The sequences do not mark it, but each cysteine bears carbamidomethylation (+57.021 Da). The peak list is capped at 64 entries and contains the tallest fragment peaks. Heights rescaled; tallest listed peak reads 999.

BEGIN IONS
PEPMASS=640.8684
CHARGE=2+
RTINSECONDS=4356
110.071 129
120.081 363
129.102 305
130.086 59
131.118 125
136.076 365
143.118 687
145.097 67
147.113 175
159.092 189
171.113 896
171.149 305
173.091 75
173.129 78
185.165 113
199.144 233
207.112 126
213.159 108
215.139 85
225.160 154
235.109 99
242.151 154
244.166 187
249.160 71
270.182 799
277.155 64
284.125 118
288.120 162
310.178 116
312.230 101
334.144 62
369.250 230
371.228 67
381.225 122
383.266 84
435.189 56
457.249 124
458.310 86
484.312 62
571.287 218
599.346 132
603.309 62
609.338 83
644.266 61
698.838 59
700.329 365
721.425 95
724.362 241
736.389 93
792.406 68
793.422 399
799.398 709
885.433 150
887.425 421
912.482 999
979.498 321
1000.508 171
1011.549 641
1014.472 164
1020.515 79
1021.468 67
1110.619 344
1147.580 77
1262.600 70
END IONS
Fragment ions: 147.113 is y1; 310.178 is y2; 457.249 is y3; 571.287 is y4; 700.329 is y5; 799.398 is y6; 912.482 is y7; 1011.549 is y8; 1110.619 is y9; 171.113 is b2; 270.182 is b3; 369.250 is b4; 129.102 is y1-H2O; 130.086 is y1-NH3; 143.118 is a2; 171.149 is int VV-CO; 185.165 is int VL-CO; 199.144 is int VV; 213.159 is int VL; 312.230 is int VVL; 120.081 is imm. F; 136.076 is imm. Y
Top candidate: AVVVLVENFYK (0.99)
Formula: C62H97N13O16; Calculated monoisotopic mass: 1279.7176 Da; Error: +3.6 ppm; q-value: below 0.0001; Source protein: Protein S100-A16 (S100a16, Q9D708); Position in protein: 11-21; Precursor neutral mass: 1279.722 Da
Likely co-fragmented peptide: KIEIDNGDELTADFLYDEVHPK [z=4] - 244.166 is y2; 371.228 is b3; 381.225 is y3; 484.312 is b4; 609.338 is y5; 724.362 is y6; 885.433 is b8; 887.425 is y7; 1000.508 is y8; 1014.472 is b9; 1147.580 is y9; 1262.600 is y10

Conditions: The sample material stems from Mus musculus. The sample: material: primary myoblasts; genotype: floxed control (Tnf flox); time: 2 days differentiation; extract: cytoplasmic protein fraction. The proteins were cleaved with trypsin. Run on Orbitrap Exploris 480, fragmented with HCD.